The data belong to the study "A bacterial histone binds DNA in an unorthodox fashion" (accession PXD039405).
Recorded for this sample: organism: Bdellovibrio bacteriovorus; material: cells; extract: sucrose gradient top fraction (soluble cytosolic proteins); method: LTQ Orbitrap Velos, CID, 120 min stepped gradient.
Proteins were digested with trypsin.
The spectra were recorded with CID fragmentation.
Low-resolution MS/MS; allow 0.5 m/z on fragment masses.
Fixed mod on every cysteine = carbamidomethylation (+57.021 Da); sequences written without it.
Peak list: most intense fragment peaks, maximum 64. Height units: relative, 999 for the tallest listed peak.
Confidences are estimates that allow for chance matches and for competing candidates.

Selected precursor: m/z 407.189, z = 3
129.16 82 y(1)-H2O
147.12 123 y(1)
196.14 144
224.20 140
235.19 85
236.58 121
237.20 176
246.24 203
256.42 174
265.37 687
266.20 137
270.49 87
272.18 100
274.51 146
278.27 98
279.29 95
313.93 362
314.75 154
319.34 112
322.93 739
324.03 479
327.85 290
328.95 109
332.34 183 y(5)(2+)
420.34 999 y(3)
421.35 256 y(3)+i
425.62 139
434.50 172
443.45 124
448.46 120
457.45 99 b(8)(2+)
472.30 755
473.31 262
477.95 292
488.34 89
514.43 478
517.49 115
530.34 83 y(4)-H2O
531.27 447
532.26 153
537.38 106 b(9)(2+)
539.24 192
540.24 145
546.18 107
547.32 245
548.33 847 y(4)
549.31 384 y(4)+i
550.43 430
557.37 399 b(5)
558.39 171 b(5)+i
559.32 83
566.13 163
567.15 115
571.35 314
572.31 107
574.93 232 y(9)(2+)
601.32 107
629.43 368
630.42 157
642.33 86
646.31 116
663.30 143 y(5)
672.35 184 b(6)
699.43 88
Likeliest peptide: ANHSFDQLCK, 99%
Calculated monoisotopic mass: 1218.5452 Da | Share of listed intensity explained: 29% | Bonds covered: 6 of 9 | From protein: Uroporphyrinogen decarboxylase (B9G79_02225, A0A1Z3N4R5) | Location: 37-46 | Order taken from the database: N2-F5